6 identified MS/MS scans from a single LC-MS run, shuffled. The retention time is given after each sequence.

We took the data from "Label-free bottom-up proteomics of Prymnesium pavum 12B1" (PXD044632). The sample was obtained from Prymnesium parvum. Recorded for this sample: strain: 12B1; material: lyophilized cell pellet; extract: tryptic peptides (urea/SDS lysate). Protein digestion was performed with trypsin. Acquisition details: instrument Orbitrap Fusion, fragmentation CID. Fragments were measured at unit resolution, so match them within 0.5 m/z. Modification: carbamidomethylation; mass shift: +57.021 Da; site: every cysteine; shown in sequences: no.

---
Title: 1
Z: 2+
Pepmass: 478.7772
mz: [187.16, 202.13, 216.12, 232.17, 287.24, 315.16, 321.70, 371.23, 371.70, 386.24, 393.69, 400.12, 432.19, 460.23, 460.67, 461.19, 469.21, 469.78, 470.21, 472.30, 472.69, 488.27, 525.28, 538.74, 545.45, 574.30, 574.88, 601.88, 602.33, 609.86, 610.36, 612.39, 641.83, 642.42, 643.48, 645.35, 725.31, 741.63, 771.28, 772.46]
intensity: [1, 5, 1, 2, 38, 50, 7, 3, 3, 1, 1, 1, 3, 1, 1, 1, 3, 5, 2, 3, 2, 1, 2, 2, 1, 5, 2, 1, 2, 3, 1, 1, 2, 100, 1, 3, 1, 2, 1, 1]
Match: SGGIPISIGR - almost certain
Marked peaks: 202.13 b3+, 232.17 y2+, 287.24 a4+, 315.16 b4+, 321.70 y6++, 432.19 y4+, 469.78 precursor-H2O++, 642.42 y6+, 643.48 y6+ iso1
Eluted at 66.2 min

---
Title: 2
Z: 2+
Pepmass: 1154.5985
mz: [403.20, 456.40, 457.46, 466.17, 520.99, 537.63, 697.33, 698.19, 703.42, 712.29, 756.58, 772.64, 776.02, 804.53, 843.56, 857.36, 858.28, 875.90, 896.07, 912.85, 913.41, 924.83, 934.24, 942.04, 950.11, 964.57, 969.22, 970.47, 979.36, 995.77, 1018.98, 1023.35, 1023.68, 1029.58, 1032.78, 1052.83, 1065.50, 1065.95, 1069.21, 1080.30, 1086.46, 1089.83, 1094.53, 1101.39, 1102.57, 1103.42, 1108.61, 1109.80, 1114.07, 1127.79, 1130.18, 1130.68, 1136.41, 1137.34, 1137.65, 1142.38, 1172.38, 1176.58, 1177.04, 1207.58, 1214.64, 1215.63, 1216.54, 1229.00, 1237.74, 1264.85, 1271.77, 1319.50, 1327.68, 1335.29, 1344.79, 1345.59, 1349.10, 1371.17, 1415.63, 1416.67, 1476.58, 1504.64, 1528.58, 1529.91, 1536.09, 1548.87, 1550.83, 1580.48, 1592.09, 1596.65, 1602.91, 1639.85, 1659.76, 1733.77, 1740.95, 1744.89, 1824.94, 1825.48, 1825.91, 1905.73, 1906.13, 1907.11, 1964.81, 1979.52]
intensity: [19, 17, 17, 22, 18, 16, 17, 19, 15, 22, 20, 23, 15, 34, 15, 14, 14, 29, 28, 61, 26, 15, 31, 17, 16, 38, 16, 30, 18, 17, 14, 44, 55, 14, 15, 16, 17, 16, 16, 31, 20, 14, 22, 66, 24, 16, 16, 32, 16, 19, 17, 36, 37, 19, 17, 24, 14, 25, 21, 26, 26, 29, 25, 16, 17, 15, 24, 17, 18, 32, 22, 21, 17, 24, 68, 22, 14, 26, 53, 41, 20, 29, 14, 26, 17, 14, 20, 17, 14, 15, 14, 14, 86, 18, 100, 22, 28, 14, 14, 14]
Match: LSVALPAQLAENPAETQATMPR - almost certain
Marked peaks: 403.20 y3+, 456.40 a5+, 466.17 b5-H2O+, 703.42 y6+, 804.53 y7+, 912.85 y17++, 964.57 b10+, 1101.39 y10+, 1102.57 y10+ iso1, 1207.58 b12+, 1215.63 y11+, 1216.54 y11+ iso1, 1344.79 y12+, 1415.63 y13+, 1416.67 y13+ iso1, 1504.64 b15+, 1528.58 y14+, 1733.77 b17+, 1824.94 y17+, 1906.13 b19+, 1907.11 b19+ iso1
Eluted at 97.3 min

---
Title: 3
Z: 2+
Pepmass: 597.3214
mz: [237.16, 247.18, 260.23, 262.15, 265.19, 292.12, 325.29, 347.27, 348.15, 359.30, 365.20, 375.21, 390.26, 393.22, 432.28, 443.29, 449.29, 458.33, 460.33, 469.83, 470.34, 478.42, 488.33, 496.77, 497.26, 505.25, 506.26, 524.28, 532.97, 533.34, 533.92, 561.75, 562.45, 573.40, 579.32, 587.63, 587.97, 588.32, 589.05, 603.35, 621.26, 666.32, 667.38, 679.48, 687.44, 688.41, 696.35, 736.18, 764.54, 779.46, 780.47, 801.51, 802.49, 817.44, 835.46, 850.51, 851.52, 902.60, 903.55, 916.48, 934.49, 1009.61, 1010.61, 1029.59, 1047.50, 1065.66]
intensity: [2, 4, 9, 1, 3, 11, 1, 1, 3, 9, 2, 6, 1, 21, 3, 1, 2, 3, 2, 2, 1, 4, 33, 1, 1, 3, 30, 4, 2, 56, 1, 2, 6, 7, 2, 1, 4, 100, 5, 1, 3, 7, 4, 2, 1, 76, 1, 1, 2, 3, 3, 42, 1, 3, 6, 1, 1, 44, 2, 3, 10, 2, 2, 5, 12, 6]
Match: GAYTIDDVVLK - almost certain
Marked peaks: 260.23 y2+, 292.12 b3+, 359.30 y3+, 365.20 a4+, 375.21 b4-H2O+, 393.22 b4+, 458.33 y4+, 488.33 b5-H2O+, 506.26 b5+, 533.34 y9++, 573.40 y5+, 588.32 precursor-H2O++, 621.26 b6+, 688.41 y6+, 801.51 y7+, 802.49 y7+ iso1, 817.44 b8-H2O+, 835.46 b8+, 902.60 y8+, 903.55 y8+ iso1, 916.48 b9-H2O+, 934.49 b9+, 1029.59 b10-H2O+, 1047.50 b10+, 1065.66 y9+
Eluted at 82.6 min

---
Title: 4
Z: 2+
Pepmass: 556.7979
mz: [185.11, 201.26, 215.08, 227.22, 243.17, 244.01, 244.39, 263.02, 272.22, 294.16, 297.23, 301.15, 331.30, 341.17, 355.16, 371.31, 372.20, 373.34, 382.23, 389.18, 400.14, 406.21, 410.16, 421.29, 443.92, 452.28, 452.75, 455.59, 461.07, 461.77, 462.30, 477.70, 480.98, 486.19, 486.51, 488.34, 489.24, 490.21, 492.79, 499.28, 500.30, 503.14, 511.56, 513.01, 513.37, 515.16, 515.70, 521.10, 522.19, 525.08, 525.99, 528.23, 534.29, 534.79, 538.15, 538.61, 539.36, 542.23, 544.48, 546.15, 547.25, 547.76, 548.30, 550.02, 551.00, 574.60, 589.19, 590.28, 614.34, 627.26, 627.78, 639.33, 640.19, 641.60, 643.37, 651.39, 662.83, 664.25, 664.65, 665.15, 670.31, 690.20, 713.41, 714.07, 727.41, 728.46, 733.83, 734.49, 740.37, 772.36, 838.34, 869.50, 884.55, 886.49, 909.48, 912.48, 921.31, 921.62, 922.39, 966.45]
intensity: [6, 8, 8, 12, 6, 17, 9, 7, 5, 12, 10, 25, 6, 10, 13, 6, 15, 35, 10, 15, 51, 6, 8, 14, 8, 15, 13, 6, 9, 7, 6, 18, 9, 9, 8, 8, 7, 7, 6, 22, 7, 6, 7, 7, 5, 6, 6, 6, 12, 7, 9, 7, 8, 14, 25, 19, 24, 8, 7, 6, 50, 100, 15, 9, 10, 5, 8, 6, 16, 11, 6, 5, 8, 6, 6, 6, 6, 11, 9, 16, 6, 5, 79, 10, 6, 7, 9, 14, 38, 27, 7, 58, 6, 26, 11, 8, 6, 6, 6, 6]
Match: DQGVVQLPEK - almost certain
Marked peaks: 244.01 b2+, 301.15 b3+, 355.16 y3-H2O+, 372.20 a4+, 373.34 y3+, 382.23 b4-H2O+, 400.14 b4+, 486.19 y4+, 499.28 b5+, 500.30 b5+ iso1, 547.76 precursor-H2O++, 614.34 y5+, 627.26 b6+, 713.41 y6+, 740.37 b7+, 869.50 y8+, 966.45 b9+
Eluted at 54.3 min

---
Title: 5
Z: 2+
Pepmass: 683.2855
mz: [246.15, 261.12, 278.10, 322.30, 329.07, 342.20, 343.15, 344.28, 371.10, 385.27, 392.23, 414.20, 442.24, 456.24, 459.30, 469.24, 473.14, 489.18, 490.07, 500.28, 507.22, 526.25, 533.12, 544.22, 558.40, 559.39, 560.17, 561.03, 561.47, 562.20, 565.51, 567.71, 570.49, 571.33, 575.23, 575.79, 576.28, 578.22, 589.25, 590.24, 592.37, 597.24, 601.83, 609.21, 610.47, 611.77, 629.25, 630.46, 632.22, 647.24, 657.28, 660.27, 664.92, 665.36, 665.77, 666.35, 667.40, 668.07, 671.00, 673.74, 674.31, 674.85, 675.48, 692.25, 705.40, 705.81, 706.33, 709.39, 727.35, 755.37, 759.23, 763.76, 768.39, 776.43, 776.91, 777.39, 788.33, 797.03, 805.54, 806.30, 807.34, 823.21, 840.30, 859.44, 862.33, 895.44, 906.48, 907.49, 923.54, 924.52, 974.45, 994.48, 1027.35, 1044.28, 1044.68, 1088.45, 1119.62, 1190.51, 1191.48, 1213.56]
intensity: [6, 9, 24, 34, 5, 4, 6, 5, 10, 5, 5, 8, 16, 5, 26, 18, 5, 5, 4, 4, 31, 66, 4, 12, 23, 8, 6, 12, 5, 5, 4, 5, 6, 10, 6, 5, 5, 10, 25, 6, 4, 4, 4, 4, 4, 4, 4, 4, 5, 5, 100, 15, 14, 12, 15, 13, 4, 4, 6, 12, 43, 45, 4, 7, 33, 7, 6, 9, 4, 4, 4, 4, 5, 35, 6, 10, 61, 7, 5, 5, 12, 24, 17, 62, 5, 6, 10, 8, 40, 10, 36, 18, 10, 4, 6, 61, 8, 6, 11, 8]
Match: YNNDAMMGFFR - almost certain
Marked peaks: 261.12 b2-NH3+, 278.10 b2+, 322.30 y2+, 392.23 b3+, 469.24 y3+, 489.18 b4-H2O+, 507.22 b4+, 526.25 y4+, 578.22 b5+, 657.28 y5+, 674.31 precursor-H2O++, 692.25 b6-NH3+, 709.39 b6+, 788.33 y6+, 823.21 b7-NH3+, 840.30 b7+, 859.44 y7+, 974.45 y8+, 1027.35 b9-NH3+, 1088.45 y9+, 1191.48 b10+
Eluted at 98.2 min

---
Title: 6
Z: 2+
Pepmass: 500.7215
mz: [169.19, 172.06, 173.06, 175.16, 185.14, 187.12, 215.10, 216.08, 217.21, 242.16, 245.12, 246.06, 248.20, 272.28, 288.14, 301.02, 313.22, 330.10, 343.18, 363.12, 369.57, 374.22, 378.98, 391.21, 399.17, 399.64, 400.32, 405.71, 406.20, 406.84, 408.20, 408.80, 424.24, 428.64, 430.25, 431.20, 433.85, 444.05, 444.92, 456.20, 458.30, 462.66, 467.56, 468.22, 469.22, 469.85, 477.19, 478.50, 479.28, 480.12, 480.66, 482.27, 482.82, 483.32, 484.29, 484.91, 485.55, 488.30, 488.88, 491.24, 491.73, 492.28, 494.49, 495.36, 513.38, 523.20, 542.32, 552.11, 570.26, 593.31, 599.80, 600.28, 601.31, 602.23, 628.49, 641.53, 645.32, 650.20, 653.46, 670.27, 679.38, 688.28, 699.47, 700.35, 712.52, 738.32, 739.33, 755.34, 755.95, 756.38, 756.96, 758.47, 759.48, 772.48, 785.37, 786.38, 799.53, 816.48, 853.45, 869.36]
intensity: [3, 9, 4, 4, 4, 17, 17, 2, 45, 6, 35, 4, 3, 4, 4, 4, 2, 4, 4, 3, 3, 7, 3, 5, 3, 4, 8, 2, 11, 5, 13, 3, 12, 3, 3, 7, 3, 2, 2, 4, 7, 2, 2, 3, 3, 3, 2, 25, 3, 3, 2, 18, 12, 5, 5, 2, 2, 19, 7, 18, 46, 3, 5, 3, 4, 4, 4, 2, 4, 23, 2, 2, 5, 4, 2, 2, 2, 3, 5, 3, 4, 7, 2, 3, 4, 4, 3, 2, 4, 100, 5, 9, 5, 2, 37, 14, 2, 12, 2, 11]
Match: MLYDSTDR - almost certain
Marked peaks: 175.16 y1+, 217.21 a2+, 245.12 b2+, 374.22 y3-NH3+, 391.21 y3+, 408.20 b3+, 491.73 precursor-H2O++, 523.20 b4+, 593.31 y5+, 738.32 y6-H2O+, 756.38 y6+, 869.36 y7+
Eluted at 38.8 min